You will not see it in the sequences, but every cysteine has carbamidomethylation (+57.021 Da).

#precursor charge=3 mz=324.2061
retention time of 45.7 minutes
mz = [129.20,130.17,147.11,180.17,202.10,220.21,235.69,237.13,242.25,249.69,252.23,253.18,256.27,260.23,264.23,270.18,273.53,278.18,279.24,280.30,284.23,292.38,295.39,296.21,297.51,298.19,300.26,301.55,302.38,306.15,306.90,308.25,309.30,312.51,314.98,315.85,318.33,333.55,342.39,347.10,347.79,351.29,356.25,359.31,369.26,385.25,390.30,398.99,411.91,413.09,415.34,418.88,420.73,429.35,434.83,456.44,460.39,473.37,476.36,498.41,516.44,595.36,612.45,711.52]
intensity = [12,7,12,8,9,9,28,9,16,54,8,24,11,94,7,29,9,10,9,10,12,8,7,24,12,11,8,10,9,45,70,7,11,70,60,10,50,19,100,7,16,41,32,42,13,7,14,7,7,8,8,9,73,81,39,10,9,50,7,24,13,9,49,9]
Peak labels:
- y1 +K, 147.11
- y2 +L, 260.23
- y3 +V, 359.31
- y3(2+), 180.17
- y4 +N, 473.37
- y4(2+), 237.13
- y6(2+) +VE, 351.29
- y7(2+) +R, 429.35
- b2 +IR, 270.18
- b3 +V, 369.26
- b4 +E, 498.41
- b4(2+), 249.69
- b5 +N, 612.45
- b5(2+), 306.90
- b6 +V, 711.52
- b6(2+), 356.25
- b7(2+) +L, 413.09
- b2-H2O, 252.23
- b2-NH3, 253.18
- a2 or y2-H2O, 242.25
- precursor-H2O(3+), 318.33
Hits:
- IRVENVLK (confidence 99%)
Elemental formula: C43H79N13O12
Calculated mass: 969.5971 Da
Share of listed intensity explained: 48%
Observed mass: 969.596 Da
Order not fixed by the main ion series: none

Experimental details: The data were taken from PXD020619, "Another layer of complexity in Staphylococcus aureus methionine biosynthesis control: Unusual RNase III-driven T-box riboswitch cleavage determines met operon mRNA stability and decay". The sample was sourced from Staphylococcus aureus subsp. aureus str. Newman. Proteins were proteolysed with trypsin. The peptide ions were fragmented by CID. Low-resolution MS/MS; allow 0.5 m/z on fragment masses.